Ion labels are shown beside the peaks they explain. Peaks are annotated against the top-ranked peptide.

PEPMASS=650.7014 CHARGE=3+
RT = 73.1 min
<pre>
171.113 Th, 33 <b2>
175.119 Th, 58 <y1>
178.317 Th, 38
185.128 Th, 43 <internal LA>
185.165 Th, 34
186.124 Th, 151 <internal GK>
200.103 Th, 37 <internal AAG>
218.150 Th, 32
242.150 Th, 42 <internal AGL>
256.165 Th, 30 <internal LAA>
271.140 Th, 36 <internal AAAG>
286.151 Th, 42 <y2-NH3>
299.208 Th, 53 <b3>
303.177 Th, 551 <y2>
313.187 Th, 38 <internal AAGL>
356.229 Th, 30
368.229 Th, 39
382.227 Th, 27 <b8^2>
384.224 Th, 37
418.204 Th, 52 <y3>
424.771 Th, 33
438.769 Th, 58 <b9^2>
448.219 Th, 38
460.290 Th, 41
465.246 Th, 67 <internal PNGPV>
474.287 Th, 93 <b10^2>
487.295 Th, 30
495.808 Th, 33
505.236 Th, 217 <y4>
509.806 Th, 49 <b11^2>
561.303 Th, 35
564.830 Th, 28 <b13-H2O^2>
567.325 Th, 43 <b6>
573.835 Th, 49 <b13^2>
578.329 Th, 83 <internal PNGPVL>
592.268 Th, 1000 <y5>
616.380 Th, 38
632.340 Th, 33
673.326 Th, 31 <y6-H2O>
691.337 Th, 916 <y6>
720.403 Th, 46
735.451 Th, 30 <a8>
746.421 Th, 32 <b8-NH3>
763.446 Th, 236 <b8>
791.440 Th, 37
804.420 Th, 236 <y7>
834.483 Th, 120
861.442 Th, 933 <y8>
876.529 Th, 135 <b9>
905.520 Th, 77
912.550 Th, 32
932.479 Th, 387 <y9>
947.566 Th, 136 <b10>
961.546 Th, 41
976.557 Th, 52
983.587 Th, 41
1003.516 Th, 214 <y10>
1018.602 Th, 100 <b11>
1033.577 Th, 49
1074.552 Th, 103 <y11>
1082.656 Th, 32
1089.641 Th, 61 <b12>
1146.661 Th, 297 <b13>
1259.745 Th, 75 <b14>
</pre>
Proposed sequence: LGKPNGPVLAAAGLVSSDQR (more likely than not) or IGKPNGPVLAAAGLVSSDQR (less likely)
Mass alone cannot separate the I and L versions.

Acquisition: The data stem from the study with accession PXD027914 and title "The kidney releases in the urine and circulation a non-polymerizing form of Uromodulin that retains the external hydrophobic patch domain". Sample conditions: organism: Homo sapiens; method: Orbitrap Fusion Lumos, trypsin digest, EThcD. Protein cleavage by trypsin. The method of fragmentation was HCD.